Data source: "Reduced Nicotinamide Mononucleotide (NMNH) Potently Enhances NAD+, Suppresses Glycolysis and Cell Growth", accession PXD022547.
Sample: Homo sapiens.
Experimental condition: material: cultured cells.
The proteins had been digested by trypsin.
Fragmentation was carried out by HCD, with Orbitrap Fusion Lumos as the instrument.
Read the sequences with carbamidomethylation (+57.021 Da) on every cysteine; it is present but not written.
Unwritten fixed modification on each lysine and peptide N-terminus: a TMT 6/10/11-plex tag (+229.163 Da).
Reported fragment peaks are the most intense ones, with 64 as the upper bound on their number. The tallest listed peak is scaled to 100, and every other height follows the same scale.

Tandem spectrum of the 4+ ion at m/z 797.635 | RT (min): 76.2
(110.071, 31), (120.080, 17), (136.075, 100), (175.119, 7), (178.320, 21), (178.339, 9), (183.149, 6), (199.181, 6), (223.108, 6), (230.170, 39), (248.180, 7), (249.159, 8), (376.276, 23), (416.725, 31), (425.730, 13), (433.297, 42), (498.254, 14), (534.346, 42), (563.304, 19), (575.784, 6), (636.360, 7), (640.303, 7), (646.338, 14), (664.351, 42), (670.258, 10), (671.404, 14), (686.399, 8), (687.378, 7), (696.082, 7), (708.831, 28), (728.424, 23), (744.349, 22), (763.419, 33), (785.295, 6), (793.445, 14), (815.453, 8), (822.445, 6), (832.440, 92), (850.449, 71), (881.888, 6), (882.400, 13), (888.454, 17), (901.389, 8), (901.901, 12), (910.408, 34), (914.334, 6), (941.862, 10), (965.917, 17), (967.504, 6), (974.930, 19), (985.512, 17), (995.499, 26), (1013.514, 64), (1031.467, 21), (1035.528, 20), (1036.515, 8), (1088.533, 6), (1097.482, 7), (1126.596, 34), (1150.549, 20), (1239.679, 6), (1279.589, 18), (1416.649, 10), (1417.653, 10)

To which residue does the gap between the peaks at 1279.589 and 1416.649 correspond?
The gap is 137.060, which matches histidine (H), residue mass 137.059.

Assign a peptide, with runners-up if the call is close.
{"GFETVSYLLEGGSMAHEDFCGHTGK": "99%"}

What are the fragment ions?
110.071 (immonium H); 120.080 (immonium F); 136.075 (immonium Y); 230.170 (intact tag); 376.276 (y1); 433.297 (y2); 534.346 (y3); 563.304 (b3); 575.784 (y8++); 636.360 (a4); 640.303 (y9++); 646.338 (b4-H2O); 664.351 (b4); 671.404 (y4); 708.831 (y10++); 728.424 (y5); 744.349 (y11++); 763.419 (b5); 832.440 (b6-H2O); 850.449 (b6); 881.888 (y14++); 888.454 (y6); 901.901 (y15-NH3++); 910.408 (y15++); 965.917 (y16-H2O++); 974.930 (y16++); 995.499 (b7-H2O); 1013.514 (b7); 1031.467 (y17++); 1035.528 (y7); 1126.596 (b8); 1150.549 (y8); 1239.679 (b9); 1279.589 (y9); 1416.649 (y10); 1417.653 (y10 iso1)

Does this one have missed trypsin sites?
None were missed.

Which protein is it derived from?
Pirin (PIR, O00625), residues 60 to 84.